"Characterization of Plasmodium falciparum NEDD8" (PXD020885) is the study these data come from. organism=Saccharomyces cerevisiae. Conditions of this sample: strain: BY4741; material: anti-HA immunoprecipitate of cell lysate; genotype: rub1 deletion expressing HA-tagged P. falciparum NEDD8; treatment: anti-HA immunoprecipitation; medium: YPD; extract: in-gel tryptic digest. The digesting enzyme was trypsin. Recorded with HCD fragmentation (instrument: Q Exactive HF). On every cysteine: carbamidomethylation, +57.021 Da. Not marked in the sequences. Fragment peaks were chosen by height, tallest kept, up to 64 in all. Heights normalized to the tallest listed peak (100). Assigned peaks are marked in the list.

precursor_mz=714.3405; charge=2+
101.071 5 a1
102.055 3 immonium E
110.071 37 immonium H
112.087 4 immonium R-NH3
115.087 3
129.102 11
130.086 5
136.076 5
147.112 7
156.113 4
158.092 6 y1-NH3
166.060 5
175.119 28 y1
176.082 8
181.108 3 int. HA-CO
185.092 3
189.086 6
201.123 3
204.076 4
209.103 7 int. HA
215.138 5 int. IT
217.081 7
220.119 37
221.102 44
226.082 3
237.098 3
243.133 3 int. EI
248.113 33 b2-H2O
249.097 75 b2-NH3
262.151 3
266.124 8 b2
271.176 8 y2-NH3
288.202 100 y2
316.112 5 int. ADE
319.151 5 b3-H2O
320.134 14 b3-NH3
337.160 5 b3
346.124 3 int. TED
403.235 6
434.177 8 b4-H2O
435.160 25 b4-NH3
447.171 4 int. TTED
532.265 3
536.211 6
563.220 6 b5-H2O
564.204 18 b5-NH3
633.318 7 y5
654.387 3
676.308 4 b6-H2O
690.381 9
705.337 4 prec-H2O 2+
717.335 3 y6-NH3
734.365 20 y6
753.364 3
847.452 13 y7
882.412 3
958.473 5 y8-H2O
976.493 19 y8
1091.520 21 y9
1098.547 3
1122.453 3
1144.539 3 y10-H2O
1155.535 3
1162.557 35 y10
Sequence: QHADEITTEDLR
Assignment confidence: confident, 99%
Mods: none
Monoisotopic mass: 1426.6688 Da
Precursor mass error: -1.7 ppm
Cleavages seen: 8 of 11
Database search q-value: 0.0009
Organism: Saccharomyces cerevisiae
Neutral mass: 1426.666 Da
Order not shown by the fragments: Q1-H2, T8-D10